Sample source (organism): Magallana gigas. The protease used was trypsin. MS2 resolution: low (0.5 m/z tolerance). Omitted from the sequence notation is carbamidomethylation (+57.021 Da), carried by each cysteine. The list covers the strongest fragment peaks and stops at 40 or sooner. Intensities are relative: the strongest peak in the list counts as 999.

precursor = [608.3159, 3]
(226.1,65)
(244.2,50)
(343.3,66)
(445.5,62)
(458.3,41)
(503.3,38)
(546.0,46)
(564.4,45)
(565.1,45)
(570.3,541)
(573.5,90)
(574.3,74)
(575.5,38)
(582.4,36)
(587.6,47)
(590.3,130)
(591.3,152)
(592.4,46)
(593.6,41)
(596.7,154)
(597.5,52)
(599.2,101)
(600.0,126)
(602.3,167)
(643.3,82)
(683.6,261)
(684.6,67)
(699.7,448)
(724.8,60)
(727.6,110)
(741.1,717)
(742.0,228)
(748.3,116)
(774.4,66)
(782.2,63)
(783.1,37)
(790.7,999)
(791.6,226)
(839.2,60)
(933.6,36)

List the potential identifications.
DKVDYIRPFDEANLK
How sure: 0.99

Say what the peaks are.
445.5 -> y4+; 933.6 -> y8+; 683.6 -> y11++; 741.1 -> y12++; 790.7 -> y13++; 570.3 -> y14+++; 244.2 -> b2+; 343.3 -> b3+; 458.3 -> b4+; 839.2 -> b14++; 226.1 -> b2-H2O+

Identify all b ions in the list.
b2, b3, b4 and b14.

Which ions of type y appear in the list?
y4, y8, y11, y12, y13 and y14.

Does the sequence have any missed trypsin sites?
1 missed, following K2.

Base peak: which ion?
At m/z 790.7: y13++, corresponding to the last 13 residues (VDYIRPFDEANLK), charge 2+.